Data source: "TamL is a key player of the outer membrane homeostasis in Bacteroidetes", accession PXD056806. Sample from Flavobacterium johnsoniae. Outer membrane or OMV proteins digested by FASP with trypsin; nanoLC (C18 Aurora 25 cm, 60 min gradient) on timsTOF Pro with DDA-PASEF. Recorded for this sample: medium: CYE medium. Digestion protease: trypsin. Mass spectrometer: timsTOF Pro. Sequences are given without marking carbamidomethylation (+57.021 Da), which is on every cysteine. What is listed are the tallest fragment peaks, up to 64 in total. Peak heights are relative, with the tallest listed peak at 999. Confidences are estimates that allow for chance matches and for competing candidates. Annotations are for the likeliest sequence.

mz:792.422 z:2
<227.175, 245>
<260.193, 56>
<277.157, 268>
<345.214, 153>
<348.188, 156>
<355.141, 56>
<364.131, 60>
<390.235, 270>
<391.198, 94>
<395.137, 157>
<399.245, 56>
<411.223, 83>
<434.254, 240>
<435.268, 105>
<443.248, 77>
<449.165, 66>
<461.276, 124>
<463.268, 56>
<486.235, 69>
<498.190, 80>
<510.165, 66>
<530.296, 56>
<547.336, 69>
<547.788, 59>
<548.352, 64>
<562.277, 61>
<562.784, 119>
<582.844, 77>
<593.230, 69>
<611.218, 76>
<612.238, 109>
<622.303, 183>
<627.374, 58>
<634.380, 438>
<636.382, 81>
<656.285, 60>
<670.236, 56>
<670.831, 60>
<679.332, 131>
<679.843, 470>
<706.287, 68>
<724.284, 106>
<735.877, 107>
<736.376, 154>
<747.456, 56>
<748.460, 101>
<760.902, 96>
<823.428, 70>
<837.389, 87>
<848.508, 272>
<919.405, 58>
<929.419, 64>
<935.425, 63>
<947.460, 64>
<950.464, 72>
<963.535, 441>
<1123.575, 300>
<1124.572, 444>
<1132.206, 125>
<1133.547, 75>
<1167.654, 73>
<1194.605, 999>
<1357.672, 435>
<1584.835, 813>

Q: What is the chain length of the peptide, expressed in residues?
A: Number of residues: 14.

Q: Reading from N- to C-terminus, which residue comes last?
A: K = lysine.

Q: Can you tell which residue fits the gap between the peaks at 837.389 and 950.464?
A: The distance between the peaks is 113.075, which fits the residue mass of leucine or isoleucine (L/I), 113.084.

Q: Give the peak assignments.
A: 1194.605 [y11]; 963.535 [y9]; 634.380 [y6]; 1357.672 [y12]; 1123.575 [y10]; 848.508 [y8]; 390.235 [b3]; 277.157 [int LY]; 227.175 [b2]; 434.254 [y4]; 395.137 [int YAC]; 736.376 [y13 2+ isotope]; 679.332 [y12 2+]; 461.276 [b4]; 735.877 [y13 2+]; 837.389 [b7]; 950.464 [b8]; 547.336 [y5]; 510.165 [int YACD]; 562.277 [y10 2+]; 670.831 [y12-NH3 2+]; 260.193 [y2]; 747.456 [y7]

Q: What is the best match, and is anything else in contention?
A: {"ILYACDTLSLSSIK": 0.99}